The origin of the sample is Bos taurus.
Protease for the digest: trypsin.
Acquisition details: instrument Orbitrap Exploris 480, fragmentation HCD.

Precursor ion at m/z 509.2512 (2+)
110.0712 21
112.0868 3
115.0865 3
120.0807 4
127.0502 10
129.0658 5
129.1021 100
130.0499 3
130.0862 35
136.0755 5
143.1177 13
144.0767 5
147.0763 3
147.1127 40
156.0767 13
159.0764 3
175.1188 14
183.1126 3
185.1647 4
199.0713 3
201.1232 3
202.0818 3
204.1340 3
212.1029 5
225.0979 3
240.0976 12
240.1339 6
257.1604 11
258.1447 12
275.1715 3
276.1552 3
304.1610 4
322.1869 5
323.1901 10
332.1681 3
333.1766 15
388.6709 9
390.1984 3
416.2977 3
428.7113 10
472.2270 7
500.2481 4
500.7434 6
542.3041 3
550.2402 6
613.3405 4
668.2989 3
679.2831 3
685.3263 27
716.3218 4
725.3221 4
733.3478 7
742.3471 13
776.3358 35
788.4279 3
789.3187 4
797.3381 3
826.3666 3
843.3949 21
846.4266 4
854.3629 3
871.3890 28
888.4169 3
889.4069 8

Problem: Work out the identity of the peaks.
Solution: 147.1127 -> y1, 276.1552 -> y2, 333.1766 -> y3, 733.3478 -> y6, 846.4266 -> y7, 685.3263 -> b5, 742.3471 -> b6, 871.3890 -> b7, 129.1021 -> y1-H2O, 130.0862 -> y1-NH3, 258.1447 -> y2-H2O, 716.3218 -> y6-NH3, 668.2989 -> b5-NH3, 725.3221 -> b6-NH3, 854.3629 -> b7-NH3, 144.0767 -> a1, 257.1604 -> a2, 843.3949 -> a7, 500.2481 -> precursor-H2O²⁺, 112.0868 -> imm. R-NH3

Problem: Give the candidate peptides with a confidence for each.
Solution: (+57.02)-NLREDGEK 85%; else another sequence or form 15%